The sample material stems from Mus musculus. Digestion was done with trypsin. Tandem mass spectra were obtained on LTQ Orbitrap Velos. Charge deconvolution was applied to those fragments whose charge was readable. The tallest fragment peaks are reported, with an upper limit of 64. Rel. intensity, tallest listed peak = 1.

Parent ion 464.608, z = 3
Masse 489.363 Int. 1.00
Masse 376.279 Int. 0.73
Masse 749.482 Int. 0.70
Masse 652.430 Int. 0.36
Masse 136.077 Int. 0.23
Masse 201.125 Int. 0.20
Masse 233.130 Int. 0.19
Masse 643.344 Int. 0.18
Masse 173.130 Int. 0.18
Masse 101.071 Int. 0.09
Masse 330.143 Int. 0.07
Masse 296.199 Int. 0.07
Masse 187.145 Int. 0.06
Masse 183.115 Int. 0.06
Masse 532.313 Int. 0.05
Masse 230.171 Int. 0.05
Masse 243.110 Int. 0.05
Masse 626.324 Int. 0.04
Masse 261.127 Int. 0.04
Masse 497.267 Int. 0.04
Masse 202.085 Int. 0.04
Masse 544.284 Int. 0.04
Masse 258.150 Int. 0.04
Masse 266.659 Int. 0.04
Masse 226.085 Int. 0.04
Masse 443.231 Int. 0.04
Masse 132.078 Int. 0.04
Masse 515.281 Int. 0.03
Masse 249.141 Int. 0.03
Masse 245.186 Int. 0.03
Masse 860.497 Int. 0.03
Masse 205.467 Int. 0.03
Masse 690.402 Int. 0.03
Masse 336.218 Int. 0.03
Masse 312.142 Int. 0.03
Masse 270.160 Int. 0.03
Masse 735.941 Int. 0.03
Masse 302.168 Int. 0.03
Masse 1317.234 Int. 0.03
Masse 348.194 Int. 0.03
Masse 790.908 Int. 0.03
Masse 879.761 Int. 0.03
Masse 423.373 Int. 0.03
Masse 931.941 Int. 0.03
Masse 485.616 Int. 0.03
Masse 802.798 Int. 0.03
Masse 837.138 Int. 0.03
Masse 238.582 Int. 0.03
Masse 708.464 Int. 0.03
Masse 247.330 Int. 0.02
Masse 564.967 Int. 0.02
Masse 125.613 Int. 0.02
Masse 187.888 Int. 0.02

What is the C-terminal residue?
K, that is, lysine.

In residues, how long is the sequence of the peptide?
Peptide length = 10 residues.

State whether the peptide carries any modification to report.
Yes. Modification(s): a TMT 6/10/11-plex tag on K10.

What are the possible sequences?
VTLSNQPYIK[TMT6plex]
ID confidence: 0.99

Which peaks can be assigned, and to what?
imm Q at 101.07 | imm Y at 136.08 | a2 at 173.13 | b2-18 at 183.12 | b2 at 201.13 | SN internal at 202.09 | tag ion at 230.17 | PY-28 internal at 233.13 | NQ internal at 243.11 | y2(2+) at 245.19 | PY internal at 261.13 | b3-18 at 296.20 | SNQ internal at 330.14 | y1 at 376.28 | LSNQ internal at 443.23 | y2 at 489.36 | b5 at 515.28 | b6-17 at 626.32 | b6 at 643.34 | y3 at 652.43 | y4 at 749.48

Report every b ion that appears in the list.
b2, b5 and b6.

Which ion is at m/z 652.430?
For m/z 652.430, the assignment is y3: the last 3 residues (YIK), charge 1+.